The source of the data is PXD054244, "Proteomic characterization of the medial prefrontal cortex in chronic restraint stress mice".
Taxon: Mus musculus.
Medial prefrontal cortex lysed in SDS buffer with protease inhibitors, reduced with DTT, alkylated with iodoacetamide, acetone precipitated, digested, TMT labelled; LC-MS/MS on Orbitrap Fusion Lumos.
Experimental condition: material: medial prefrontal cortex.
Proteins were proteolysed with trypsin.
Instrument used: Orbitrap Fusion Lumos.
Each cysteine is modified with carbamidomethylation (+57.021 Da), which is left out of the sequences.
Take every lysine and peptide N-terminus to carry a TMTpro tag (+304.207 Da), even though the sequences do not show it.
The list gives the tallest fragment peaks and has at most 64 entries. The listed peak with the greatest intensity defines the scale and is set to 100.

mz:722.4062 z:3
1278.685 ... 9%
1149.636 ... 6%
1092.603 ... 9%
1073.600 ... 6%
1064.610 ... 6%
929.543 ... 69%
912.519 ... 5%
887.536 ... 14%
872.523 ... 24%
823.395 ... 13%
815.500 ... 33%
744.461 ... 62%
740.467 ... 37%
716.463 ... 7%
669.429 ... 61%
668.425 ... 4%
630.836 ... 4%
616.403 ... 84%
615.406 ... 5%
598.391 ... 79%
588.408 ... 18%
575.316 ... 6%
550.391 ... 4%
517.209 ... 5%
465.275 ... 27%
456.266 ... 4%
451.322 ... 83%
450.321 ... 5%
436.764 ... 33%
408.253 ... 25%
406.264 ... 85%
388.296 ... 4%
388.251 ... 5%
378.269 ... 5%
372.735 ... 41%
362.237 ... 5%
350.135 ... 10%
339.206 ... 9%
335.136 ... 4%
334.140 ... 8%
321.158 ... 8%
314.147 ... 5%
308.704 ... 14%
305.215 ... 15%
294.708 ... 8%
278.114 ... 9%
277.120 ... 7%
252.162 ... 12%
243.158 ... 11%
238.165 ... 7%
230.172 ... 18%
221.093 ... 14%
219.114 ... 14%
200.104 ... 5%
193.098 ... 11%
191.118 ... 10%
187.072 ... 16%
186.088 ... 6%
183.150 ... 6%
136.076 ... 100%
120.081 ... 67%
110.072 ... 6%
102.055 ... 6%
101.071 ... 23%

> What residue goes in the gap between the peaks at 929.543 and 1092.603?
Gap of 163.060 observed, consistent with residue mass 163.063 for tyrosine (Y).

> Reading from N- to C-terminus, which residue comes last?
Lysine, K.

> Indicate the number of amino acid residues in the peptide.
The peptide has 15 residues.

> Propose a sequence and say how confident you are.
TPIQAGGYGEFAAFK [0.99]

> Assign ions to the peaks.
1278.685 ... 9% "none"
1149.636 ... 6% "b9"
1092.603 ... 9% "b8"
1073.600 ... 6% "y7"
1064.610 ... 6% "a8"
929.543 ... 69% "b7"
912.519 ... 5% "b7-17"
887.536 ... 14% "y5"
872.523 ... 24% "b6"
823.395 ... 13% "none"
815.500 ... 33% "b5"
744.461 ... 62% "b4"
740.467 ... 37% "y4"
716.463 ... 7% "a4"
669.429 ... 61% "y3"
668.425 ... 4% "none"
630.836 ... 4% "none"
616.403 ... 84% "b3"
615.406 ... 5% "none"
598.391 ... 79% "y2"
588.408 ... 18% "a3"
575.316 ... 6% "none"
550.391 ... 4% "none"
517.209 ... 5% "none"
465.275 ... 27% "none"
456.266 ... 4% "none"
451.322 ... 83% "y1"
450.321 ... 5% "none"
436.764 ... 33% "none"
408.253 ... 25% "none"
406.264 ... 85% "b1"
388.296 ... 4% "none"
388.251 ... 5% "none"
378.269 ... 5% "a1"
372.735 ... 41% "none"
362.237 ... 5% "none"
350.135 ... 10% "int(YGE)"
339.206 ... 9% "int(PIQ)"
335.136 ... 4% "int(GGYG)"
334.140 ... 8% "int(GEF)"
321.158 ... 8% "none"
314.147 ... 5% "int(QAGG)"
308.704 ... 14% "none"
305.215 ... 15% "intact tag"
294.708 ... 8% "none"
278.114 ... 9% "int(GGY)"
277.120 ... 7% "int(EF)"
252.162 ... 12% "none"
243.158 ... 11% "none"
238.165 ... 7% "none"
230.172 ... 18% "none"
221.093 ... 14% "int(GY)"
219.114 ... 14% "int(FA)"
200.104 ... 5% "int(QA)"
193.098 ... 11% "int(GY-28)"
191.118 ... 10% "int(FA-28)"
187.072 ... 16% "int(GE)"
186.088 ... 6% "int(AGG)"
183.150 ... 6% "none"
136.076 ... 100% "Imm-Y"
120.081 ... 67% "Imm-F"
110.072 ... 6% "none"
102.055 ... 6% "Imm-E"
101.071 ... 23% "Imm-Q"

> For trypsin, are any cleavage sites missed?
Zero missed sites.

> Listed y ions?
y1, y2, y3, y4, y5 and y7.